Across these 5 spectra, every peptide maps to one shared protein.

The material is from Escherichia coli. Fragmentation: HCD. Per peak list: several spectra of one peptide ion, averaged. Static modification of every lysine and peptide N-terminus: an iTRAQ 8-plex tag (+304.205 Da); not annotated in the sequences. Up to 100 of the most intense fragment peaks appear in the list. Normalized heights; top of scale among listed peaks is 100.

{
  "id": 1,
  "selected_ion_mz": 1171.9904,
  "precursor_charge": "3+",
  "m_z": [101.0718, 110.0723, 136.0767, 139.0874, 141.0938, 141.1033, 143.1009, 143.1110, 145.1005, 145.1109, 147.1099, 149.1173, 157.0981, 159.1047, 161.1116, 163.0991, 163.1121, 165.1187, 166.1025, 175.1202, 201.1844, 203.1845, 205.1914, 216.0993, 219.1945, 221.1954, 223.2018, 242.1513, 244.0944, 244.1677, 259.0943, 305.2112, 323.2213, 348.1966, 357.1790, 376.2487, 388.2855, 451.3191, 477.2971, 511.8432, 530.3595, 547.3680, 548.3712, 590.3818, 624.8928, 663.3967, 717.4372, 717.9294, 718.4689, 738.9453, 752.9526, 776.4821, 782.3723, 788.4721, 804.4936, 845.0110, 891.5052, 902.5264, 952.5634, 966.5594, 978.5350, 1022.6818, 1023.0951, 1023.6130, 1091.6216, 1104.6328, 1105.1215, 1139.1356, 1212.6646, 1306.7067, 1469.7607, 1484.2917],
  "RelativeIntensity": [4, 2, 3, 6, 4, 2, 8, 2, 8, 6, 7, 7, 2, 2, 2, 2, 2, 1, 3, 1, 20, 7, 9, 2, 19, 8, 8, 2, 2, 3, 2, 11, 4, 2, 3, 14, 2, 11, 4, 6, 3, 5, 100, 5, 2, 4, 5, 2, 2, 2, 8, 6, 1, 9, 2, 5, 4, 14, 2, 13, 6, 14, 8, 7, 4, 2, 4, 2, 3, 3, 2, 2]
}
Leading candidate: ATLKPEGQAALDQLYSQLSN[+0.9840]LDPK, firm
Peak annotations: 451.3191 -> y1 | 548.3712 -> y2 | 663.3967 -> y3 | 776.4821 -> y4 | 891.5052 -> y5 | 978.5350 -> y6 | 1091.6216 -> y7 | 1306.7067 -> y9 | 1469.7607 -> y10 | 376.2487 -> b1 | 477.2971 -> b2 | 590.3818 -> b3 | 1022.6818 -> b4 | 511.8432 -> b4²⁺ | 624.8928 -> b6²⁺ | 717.4372 -> b8²⁺ | 752.9526 -> b9²⁺ | 788.4721 -> b10²⁺ | 845.0110 -> b11²⁺ | 902.5264 -> b12²⁺ | 966.5594 -> b13²⁺ | 1023.0951 -> b14²⁺ | 1104.6328 -> b15²⁺ | 530.3595 -> y2-H2O | 1139.1356 -> b16-H2O²⁺ | 216.0993 -> internal SQ | 242.1513 -> internal QL | 244.0944 -> internal DQ | 357.1790 -> internal LDQ | 101.0718 -> Imm-Q | 136.0767 -> Imm-Y | 305.2112 -> intact tag | 717.9294 -> b8²⁺ 13C | 1023.6130 -> b14²⁺ 13C | 1105.1215 -> b15²⁺ 13C

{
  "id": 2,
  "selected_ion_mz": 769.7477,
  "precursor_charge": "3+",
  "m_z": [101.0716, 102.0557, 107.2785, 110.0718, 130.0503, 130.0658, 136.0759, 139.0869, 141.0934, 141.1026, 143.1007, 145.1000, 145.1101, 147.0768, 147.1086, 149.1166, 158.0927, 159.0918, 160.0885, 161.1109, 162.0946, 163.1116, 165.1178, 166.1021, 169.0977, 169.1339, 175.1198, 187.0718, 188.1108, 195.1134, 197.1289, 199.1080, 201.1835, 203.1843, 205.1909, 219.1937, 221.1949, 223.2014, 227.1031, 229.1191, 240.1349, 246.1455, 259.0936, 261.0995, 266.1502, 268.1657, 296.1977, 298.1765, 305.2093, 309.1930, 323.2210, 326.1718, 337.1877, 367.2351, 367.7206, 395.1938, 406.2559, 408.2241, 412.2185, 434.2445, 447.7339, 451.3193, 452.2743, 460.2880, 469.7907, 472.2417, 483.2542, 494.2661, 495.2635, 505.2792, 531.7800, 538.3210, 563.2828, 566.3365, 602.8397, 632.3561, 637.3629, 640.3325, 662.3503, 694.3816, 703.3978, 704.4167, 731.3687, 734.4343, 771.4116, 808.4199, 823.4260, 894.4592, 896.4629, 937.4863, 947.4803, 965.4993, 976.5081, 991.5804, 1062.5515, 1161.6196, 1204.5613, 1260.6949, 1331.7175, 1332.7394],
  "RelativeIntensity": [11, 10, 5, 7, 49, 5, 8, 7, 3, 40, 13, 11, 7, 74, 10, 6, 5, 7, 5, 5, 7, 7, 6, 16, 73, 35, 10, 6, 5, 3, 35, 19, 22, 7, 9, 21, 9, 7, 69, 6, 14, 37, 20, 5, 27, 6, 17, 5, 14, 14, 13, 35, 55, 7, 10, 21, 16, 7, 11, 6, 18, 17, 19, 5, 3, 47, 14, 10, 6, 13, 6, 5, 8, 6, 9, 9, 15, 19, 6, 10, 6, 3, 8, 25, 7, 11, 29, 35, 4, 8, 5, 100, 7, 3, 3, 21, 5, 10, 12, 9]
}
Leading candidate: FGQGEAAPVVAPAPAPAPEVQ, firm
Peak annotations: 147.0768 -> y1 | 246.1455 -> y2 | 472.2417 -> y4 | 640.3325 -> y6 | 808.4199 -> y8 | 976.5081 -> y10 | 452.2743 -> b1 | 637.3629 -> b3 | 694.3816 -> b4 | 823.4260 -> b5 | 894.4592 -> b6 | 965.4993 -> b7 | 1062.5515 -> b8 | 1161.6196 -> b9 | 1260.6949 -> b10 | 1331.7175 -> b11 | 130.0503 -> y1-NH3 | 229.1191 -> y2-NH3 | 947.4803 -> b7-H2O | 240.1349 -> internal AAP | 266.1502 -> internal PAP | 268.1657 -> internal APV | 296.1977 -> internal PVV | 326.1718 -> internal PEV | 337.1877 -> internal APAP | 367.2351 -> internal APVV | 395.1938 -> internal PAPE | 434.2445 -> internal PAPAP | 494.2661 -> internal PAPEV | 505.2792 -> internal PAPAPA | 563.2828 -> internal PAPAPE | 101.0716 -> Imm-Q | 102.0557 -> Imm-E | 305.2093 -> intact tag | 495.2635 -> internal PAPEV 13C | 1332.7394 -> b11 13C

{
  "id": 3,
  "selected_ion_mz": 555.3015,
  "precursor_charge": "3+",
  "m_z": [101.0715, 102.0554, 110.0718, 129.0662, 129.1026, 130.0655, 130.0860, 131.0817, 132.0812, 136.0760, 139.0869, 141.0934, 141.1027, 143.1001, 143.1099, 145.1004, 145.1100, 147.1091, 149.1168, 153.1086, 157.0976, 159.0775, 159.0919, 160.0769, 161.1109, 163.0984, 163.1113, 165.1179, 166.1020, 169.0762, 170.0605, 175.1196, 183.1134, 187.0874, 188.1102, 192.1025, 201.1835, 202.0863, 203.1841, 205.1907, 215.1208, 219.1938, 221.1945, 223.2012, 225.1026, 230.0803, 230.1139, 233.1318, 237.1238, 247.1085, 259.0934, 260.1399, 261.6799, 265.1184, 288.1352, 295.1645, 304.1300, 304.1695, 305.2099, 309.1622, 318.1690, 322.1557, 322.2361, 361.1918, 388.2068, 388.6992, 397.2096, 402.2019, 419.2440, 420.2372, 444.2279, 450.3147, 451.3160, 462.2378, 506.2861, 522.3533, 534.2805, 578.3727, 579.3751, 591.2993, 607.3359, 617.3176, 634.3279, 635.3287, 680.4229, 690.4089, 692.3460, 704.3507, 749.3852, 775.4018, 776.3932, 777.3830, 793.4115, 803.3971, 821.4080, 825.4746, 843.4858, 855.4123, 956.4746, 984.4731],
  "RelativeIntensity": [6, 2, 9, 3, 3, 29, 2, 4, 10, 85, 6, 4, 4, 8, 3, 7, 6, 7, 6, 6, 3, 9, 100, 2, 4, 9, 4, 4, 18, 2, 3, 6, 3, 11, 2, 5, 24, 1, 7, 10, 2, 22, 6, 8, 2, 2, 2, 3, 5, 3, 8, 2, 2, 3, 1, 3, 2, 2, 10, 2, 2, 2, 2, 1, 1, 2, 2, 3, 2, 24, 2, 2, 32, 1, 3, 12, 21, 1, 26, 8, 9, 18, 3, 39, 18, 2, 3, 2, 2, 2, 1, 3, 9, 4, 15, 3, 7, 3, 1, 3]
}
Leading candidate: DNTWYTGAK, firm
Peak annotations: 451.3160 -> y1 | 522.3533 -> y2 | 261.6799 -> y2²⁺ | 579.3751 -> y3 | 680.4229 -> y4 | 843.4858 -> y5 | 420.2372 -> b1 | 534.2805 -> b2 | 635.3287 -> b3 | 821.4080 -> b4 | 984.4731 -> b5 | 825.4746 -> y5-H2O | 617.3176 -> b3-H2O | 803.3971 -> b4-H2O | 506.2861 -> a2 | 607.3359 -> a3 | 793.4115 -> a4 | 956.4746 -> a5 | 101.0715 -> internal GA-CO | 129.0662 -> internal GA | 131.0817 -> internal TG-CO | 159.0775 -> internal TG | 230.1139 -> internal TGA | 237.1238 -> internal YT-CO | 247.1085 -> internal YT-H2O | 260.1399 -> internal TW-CO | 265.1184 -> internal YT | 288.1352 -> internal TW | 136.0760 -> Imm-Y | 159.0919 -> Imm-W | 305.2099 -> intact tag

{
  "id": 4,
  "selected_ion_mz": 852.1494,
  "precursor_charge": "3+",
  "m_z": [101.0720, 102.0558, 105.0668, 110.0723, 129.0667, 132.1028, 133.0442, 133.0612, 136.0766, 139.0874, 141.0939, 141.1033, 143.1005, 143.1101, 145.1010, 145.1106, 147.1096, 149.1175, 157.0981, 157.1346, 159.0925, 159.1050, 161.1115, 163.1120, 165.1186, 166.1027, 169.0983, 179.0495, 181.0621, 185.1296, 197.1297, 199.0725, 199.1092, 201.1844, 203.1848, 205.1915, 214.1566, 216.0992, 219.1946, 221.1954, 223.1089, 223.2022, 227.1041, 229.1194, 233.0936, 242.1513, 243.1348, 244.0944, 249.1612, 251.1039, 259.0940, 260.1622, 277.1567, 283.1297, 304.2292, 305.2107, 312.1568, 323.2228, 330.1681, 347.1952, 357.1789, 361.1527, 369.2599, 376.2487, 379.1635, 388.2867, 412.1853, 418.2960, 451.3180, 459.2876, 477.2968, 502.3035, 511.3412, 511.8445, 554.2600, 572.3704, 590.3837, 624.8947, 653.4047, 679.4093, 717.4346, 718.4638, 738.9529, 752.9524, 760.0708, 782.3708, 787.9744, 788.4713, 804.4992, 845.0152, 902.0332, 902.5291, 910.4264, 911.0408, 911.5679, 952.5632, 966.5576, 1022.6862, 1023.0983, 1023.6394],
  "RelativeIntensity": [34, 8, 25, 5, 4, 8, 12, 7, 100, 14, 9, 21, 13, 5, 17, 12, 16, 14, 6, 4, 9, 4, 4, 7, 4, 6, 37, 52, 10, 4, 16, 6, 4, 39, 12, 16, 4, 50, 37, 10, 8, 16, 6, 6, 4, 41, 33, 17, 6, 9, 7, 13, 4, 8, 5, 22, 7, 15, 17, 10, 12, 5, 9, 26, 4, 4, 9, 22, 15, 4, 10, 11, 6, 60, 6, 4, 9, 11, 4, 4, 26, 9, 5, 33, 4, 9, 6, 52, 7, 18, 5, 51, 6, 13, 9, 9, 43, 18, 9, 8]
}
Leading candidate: ATLKPEGQAALDQLYSQL, firm
Peak annotations: 132.1028 -> y1 | 260.1622 -> y2 | 347.1952 -> y3 | 376.2487 -> b1 | 477.2968 -> b2 | 590.3837 -> b3 | 1022.6862 -> b4 | 511.8445 -> b4²⁺ | 624.8947 -> b6²⁺ | 653.4047 -> b7²⁺ | 717.4346 -> b8²⁺ | 752.9524 -> b9²⁺ | 788.4713 -> b10²⁺ | 845.0152 -> b11²⁺ | 902.5291 -> b12²⁺ | 966.5576 -> b13²⁺ | 1023.0983 -> b14²⁺ | 242.1513 -> y2-H2O | 243.1348 -> y2-NH3 | 330.1681 -> y3-NH3 | 459.2876 -> b2-H2O | 572.3704 -> b3-H2O | 357.1789 -> internal LDQ | 361.1527 -> internal YSQ-H2O | 379.1635 -> internal YSQ | 412.1853 -> internal PEGQ | 554.2600 -> internal PEGQAA | 101.0720 -> Imm-Q | 102.0558 -> Imm-E | 136.0766 -> Imm-Y | 305.2107 -> intact tag

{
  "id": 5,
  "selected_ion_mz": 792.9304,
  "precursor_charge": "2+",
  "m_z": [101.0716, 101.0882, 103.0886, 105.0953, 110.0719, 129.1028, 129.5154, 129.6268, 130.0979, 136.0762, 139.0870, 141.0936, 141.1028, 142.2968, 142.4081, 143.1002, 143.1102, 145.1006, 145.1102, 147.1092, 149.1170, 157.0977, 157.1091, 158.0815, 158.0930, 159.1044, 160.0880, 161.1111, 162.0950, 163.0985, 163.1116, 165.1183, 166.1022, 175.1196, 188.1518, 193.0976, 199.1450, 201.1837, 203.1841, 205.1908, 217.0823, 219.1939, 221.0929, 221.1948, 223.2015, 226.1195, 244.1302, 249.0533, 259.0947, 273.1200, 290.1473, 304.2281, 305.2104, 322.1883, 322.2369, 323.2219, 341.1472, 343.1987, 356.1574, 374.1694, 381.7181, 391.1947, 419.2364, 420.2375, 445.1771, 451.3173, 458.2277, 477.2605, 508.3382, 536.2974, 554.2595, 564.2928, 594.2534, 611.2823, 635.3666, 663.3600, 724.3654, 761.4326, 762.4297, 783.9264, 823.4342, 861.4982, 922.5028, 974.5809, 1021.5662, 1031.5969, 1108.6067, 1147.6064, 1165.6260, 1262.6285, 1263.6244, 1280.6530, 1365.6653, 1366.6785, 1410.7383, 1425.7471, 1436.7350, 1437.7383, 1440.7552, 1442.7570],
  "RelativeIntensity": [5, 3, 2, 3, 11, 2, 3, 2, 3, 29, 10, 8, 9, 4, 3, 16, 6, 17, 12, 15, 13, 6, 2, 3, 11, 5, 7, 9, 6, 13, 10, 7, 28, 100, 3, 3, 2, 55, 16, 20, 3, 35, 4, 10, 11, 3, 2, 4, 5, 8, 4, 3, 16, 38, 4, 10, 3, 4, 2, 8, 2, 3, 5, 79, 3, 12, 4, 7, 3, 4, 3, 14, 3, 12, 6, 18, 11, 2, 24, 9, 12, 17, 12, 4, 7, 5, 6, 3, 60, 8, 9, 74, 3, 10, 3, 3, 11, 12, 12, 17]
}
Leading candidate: DGSVVVLGYTDR, firm
Peak annotations: 175.1196 -> y1 | 290.1473 -> y2 | 391.1947 -> y3 | 554.2595 -> y4 | 611.2823 -> y5 | 724.3654 -> y6 | 823.4342 -> y7 | 922.5028 -> y8 | 1021.5662 -> y9 | 1108.6067 -> y10 | 1165.6260 -> y11 | 420.2375 -> b1 | 477.2605 -> b2 | 564.2928 -> b3 | 663.3600 -> b4 | 762.4297 -> b5 | 861.4982 -> b6 | 974.5809 -> b7 | 1031.5969 -> b8 | 1410.7383 -> b11 | 157.1091 -> y1-H2O | 158.0930 -> y1-NH3 | 273.1200 -> y2-NH3 | 374.1694 -> y3-NH3 | 594.2534 -> y5-NH3 | 1147.6064 -> y11-H2O | 536.2974 -> a3 | 635.3666 -> a4 | 783.9264 -> precursor-H2O²⁺ | 193.0976 -> internal GY-CO | 199.1450 -> internal VV | 217.0823 -> internal TD | 221.0929 -> internal GY | 226.1195 -> internal GSV-H2O | 244.1302 -> internal GSV | 343.1987 -> internal GSVV | 136.0762 -> Imm-Y | 305.2104 -> intact tag

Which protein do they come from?
Outer membrane protein A (ompA, P0A910).

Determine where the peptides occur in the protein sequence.
DNTWYTGAK (25-33), FGQGEAAPVVAPAPAPAPEVQ (191-211), ATLKPEGQAALDQLYSQL (228-245), ATLKPEGQAALDQLYSQLSNLDPK (228-251), DGSVVVLGYTDR (252-263).

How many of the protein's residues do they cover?
The peptides include 66 of the 346 residues of the protein (19%).